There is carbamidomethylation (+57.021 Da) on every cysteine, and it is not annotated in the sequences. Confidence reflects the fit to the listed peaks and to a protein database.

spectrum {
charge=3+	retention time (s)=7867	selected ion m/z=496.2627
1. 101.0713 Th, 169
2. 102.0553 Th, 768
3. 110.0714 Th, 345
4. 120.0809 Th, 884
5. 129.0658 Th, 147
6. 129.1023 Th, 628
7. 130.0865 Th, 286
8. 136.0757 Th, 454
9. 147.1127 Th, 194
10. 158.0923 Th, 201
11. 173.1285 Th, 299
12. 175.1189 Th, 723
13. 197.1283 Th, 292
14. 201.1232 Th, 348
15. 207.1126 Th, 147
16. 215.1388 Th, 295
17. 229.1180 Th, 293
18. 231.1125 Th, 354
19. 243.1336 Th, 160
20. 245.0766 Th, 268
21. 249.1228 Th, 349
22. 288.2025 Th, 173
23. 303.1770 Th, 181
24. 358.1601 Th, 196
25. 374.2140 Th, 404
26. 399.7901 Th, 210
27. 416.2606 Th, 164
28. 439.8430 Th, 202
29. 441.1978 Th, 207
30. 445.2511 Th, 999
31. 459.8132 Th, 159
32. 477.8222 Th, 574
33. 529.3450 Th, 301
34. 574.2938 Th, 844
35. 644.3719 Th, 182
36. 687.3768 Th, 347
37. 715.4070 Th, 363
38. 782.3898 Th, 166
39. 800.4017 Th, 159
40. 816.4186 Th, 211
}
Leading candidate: IDELTVELEAAQR (confidence 0.99)
Calculated monoisotopic mass: 1485.7675 Da
Mass error: -0.8 ppm
Explained intensity: 44%
Bond coverage: 9 of 12
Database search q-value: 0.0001
Residues whose order the peaks leave open: I1-D2, L4-V6
Peak assignments: y1+ 175.1189, y2+ 303.1770, y3+ 374.2140, y4+ 445.2511, y5+ 574.2938, y6+ 687.3768, y7+ 816.4186, b2+ 229.1180, b3+ 358.1601, b7+ 800.4017, y1-NH3+ 158.0923, b7-H2O+ 782.3898, a2+ 201.1232, imm. Q 101.0713, imm. E 102.0553

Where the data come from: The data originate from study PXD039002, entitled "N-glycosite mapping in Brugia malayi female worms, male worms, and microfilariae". The sample derives from Brugia malayi. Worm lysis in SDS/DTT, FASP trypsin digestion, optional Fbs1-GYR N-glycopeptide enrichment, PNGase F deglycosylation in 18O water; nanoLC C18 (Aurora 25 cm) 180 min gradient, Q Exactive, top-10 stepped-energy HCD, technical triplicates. Sample details: material: whole worms; time: adult male; treatment: PNGase F deglycosylation in 18O water; extract: total tryptic peptides (no enrichment). The protease here was trypsin. Spectra from Q Exactive.